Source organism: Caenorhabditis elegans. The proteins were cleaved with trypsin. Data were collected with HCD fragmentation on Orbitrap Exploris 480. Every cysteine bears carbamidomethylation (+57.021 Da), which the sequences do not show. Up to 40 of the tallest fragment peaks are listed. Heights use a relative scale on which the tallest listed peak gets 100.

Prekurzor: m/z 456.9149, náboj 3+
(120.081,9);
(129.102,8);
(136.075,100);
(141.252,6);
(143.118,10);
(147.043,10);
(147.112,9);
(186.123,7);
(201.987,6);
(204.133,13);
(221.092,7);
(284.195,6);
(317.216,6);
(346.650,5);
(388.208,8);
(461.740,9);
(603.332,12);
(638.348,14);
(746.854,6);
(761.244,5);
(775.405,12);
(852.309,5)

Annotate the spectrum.
120.081: imm F
129.102: y1-H2O
136.075: imm Y
147.112: y1
186.123: y2-H2O
204.133: y2
221.092: b2
284.195: internal GLL
317.216: y3
388.208: y7++
461.740: y8++
603.332: y11++
638.348: y6
775.405: y7

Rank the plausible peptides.
YGLLFHSSFIGK (confidence 0.99)

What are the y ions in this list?
y1, y2, y3, y6, y7, y8 and y11.

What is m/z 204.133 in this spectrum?
m/z: 204.133 | Ion: y2 | Description: the last 2 residues (GK), charge 1+

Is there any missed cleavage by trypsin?
Missed sites: 0.